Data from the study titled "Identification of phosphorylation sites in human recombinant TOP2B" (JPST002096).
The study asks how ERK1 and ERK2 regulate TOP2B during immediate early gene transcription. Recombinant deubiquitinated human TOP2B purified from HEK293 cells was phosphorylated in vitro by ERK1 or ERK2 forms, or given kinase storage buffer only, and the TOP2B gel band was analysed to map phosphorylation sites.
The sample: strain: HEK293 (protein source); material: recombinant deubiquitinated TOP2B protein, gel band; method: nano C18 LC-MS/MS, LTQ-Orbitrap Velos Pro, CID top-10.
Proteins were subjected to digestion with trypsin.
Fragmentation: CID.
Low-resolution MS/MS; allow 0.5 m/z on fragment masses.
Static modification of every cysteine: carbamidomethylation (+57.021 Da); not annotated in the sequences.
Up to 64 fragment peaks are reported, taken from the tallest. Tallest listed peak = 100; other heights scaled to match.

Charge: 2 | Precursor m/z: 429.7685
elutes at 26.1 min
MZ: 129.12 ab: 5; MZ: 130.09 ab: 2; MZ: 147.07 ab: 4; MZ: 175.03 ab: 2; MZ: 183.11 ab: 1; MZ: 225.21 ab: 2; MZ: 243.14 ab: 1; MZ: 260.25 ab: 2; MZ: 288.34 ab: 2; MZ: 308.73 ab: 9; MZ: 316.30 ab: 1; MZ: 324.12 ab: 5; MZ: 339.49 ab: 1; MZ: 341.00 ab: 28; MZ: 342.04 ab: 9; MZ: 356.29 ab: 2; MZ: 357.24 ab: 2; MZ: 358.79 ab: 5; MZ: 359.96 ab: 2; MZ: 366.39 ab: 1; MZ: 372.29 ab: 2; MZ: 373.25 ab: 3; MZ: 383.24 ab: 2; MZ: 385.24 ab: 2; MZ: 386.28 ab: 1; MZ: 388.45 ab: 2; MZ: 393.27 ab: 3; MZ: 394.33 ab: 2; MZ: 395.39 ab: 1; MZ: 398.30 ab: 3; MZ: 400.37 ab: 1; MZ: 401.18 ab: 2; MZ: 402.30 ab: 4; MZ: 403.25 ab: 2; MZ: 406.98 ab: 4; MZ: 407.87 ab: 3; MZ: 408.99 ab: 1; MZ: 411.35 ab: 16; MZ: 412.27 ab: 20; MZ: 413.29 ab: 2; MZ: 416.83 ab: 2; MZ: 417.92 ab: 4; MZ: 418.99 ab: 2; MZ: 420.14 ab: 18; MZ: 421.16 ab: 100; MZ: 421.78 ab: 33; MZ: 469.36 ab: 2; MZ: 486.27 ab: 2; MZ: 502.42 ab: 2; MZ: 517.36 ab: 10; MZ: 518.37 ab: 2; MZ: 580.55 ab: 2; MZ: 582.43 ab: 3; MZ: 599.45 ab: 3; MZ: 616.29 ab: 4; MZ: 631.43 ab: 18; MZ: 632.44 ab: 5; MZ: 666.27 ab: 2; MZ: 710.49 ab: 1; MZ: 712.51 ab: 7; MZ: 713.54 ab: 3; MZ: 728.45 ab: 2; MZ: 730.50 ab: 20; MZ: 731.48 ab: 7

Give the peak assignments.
{"147.07": "y1", "260.25": "y2", "373.25": "y3", "631.43": "y5", "730.50": "y6", "486.27": "b4", "599.45": "b5", "129.12": "y1-H2O", "356.29": "y3-NH3", "582.43": "b5-NH3", "421.16": "precursor-H2O^2", "632.44": "y5 M+1", "731.48": "y6 M+1"}

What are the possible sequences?
KVEELIK, 0.99

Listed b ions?
b4 and b5.

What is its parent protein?
DNA topoisomerase 2-beta (TOP2B, Q02880), residues 1158 to 1164.

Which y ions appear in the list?
y1, y2, y3, y5 and y6.

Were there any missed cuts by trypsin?
1, located after K1.